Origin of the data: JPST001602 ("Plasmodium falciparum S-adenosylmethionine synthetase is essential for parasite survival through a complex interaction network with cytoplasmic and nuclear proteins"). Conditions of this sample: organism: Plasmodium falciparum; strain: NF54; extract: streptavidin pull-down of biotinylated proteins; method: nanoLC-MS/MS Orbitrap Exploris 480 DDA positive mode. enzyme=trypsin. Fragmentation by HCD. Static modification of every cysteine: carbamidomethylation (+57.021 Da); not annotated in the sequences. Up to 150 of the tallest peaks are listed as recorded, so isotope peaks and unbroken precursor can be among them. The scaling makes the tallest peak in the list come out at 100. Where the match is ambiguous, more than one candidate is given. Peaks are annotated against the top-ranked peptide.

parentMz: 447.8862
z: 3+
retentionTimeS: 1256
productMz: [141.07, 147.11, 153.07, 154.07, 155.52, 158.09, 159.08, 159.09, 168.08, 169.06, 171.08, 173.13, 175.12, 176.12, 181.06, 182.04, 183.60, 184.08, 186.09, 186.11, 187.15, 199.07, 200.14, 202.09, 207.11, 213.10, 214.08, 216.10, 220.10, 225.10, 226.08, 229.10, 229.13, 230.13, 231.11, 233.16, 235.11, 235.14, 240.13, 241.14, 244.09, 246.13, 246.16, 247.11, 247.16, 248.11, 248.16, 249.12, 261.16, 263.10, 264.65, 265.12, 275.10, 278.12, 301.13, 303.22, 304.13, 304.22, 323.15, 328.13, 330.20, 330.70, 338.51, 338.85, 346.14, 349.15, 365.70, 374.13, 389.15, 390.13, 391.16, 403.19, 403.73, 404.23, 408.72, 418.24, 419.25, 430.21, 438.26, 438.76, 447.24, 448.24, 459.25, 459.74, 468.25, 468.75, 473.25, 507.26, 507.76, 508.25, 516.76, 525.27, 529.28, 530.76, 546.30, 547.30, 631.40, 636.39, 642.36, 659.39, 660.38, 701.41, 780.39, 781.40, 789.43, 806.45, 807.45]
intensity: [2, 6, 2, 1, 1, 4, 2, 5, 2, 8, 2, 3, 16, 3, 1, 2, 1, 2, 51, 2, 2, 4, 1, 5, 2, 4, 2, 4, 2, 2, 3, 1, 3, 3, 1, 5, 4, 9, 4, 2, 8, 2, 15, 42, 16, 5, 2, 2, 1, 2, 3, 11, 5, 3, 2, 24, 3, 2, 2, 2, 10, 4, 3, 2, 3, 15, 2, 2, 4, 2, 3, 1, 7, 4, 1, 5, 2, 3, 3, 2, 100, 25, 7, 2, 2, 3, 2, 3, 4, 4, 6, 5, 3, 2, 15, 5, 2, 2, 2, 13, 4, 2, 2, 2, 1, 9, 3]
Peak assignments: 303.22 y2, 175.12 y1, 546.30 y4, 659.39 y5, 265.12 a2, 330.20 y5²⁺, 806.45 y6, 459.25 y7-H2O²⁺, 403.73 y6²⁺, 516.76 y8-NH3²⁺, 418.24 y3, 275.10 b2-H2O, 525.27 y8²⁺, 547.30 y4 isotope, 404.23 y6²⁺ isotope, 158.09 y1-NH3, 330.70 y5²⁺ isotope, 389.15 b3-H2O, 529.28 y4-NH3, 807.45 y6 isotope, 391.16 internal NEF, 176.12 y1 isotope, 264.65 y4-H2O²⁺, 304.22 y2 isotope, 419.25 y3 isotope, 459.74 y7-H2O²⁺ isotope, 642.36 y5-NH3, 468.25 y7²⁺, 390.13 b3-NH3, 789.43 y6-NH3
Match: EYNEFLQDKR, probability 0.99
Explained intensity: 28%; Residues the ladder does not order: E1-Y2